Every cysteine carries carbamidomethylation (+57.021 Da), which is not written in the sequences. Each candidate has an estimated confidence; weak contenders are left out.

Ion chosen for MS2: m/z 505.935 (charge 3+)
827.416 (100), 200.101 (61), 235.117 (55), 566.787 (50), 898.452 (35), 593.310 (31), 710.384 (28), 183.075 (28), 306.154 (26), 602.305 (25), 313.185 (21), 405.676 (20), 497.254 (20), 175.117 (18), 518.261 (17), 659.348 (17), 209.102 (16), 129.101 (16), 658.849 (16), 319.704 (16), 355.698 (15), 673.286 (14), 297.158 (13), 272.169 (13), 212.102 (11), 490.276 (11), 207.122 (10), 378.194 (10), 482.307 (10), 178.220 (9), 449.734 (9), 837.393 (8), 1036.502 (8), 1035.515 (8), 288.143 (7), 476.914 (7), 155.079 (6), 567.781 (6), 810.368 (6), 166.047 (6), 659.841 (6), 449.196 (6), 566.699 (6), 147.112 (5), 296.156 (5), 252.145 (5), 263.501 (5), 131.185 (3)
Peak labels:
175.117  y1
183.075  b2-NH3
200.101  b2
207.122  internal PH-CO
209.102  internal HA
235.117  internal PH
272.169  y2
296.156  b3-NH3
297.158  y5++
306.154  internal APH
313.185  b3
449.734  y8++
518.261  y9++
566.787  y10++
593.310  y5
602.305  y11++
658.849  y12++
659.348  y12++ 13C
827.416  y7
898.452  y8
1035.515  y9
Call: AQLAPHAPHPSHPR 0.99
Calculated mass: 1514.7855 Da
Intensity explained: 68%
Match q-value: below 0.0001
Source protein: Stromal interaction molecule 2 (STIM2, Q9P246)
Organism: Homo sapiens
Measured neutral mass: 1514.783 Da
Order not shown by the fragments: A1-Q2, P8-H9, P10-H12

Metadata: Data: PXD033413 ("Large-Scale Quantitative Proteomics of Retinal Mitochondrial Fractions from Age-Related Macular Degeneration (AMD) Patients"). Organism: Homo sapiens. Recorded for this sample: material: retinal pigment epithelium, organelle-enriched fraction; clinical group: early AMD (Minnesota Grading System stage 2). Enzyme used for proteolysis: trypsin. Spectrometer: Orbitrap Fusion Lumos.